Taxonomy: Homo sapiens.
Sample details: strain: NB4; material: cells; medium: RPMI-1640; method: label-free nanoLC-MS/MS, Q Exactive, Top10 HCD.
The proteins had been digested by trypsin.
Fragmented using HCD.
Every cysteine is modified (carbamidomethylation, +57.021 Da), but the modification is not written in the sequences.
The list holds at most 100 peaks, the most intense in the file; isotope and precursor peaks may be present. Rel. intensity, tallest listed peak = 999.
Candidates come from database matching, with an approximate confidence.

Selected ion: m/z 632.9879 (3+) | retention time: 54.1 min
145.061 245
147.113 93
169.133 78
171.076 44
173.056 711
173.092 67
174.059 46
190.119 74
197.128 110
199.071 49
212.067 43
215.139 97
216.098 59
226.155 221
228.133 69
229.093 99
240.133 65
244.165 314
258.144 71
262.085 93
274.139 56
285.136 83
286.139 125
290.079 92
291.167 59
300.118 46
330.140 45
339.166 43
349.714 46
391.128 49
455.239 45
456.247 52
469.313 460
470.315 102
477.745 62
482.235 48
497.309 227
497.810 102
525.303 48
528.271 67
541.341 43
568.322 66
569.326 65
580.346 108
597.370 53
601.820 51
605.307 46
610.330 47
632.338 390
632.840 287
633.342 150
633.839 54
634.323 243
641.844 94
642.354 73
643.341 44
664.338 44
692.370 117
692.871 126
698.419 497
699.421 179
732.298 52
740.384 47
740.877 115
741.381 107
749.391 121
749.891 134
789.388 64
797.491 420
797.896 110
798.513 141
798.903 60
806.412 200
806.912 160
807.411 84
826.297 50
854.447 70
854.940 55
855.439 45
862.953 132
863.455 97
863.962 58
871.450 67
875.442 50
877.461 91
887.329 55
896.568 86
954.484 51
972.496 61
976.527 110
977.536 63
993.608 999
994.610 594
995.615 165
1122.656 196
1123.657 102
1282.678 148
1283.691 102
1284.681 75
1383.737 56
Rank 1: (+43.01)-ELNNTCEPVVTQPKPK
P(correct): 0.99
Chemical formula: C80H133N23O28S | Monoisotopic mass: 1895.9411 Da | Precursor error: +0.4 ppm | Share of listed intensity explained: 70% | Cleavages seen: 13 of 15 | Protein match: Heat shock protein 105 kDa (HSPH1, Q92598) | Protein's organism: Homo sapiens | Neutral mass: 1895.942 Da | Order not fixed by the main ion series: P8-V9, P13-K14
What each peak is: y1 at 147.11; y2 at 244.17; y4 at 469.31; y5 at 597.37; y6 at 698.42; y6++ at 349.71; y7 at 797.49; y9 at 993.61; y9++ at 497.31; y10 at 1122.66; y11 at 1282.68; y11++ at 641.84; y12 at 1383.74; y12++ at 692.37; y13++ at 749.39; y14++ at 806.41; y15++ at 862.95; b1 at 173.06; b2 at 286.14; y2-H2O at 226.16; y5-NH3 at 580.35; y13-H2O++ at 740.38; y13-NH3++ at 740.88; y14-NH3++ at 797.90; y15-NH3++ at 854.45; a1 at 145.06; a2 at 258.14; internal PV-CO at 169.13; internal PV at 197.13; internal NT at 216.10; internal LN at 228.13; internal NN at 229.09; internal TC at 262.09; internal CE at 290.08; internal NNT at 330.14; internal TCE at 391.13; internal PVVTQ at 525.30; b1 13C at 174.06; y4 13C at 470.32; y9++ 13C at 497.81; y12++ 13C at 692.87; y6 13C at 699.42; y13-NH3++ 13C at 741.38; y13++ 13C at 749.89; y14++ 13C at 806.91; y14++ 13C2 at 807.41; y15++ 13C at 863.46; y15++ 13C2 at 863.96; y9 13C at 994.61; y9 13C2 at 995.62; y10 13C at 1123.66; y11 13C at 1283.69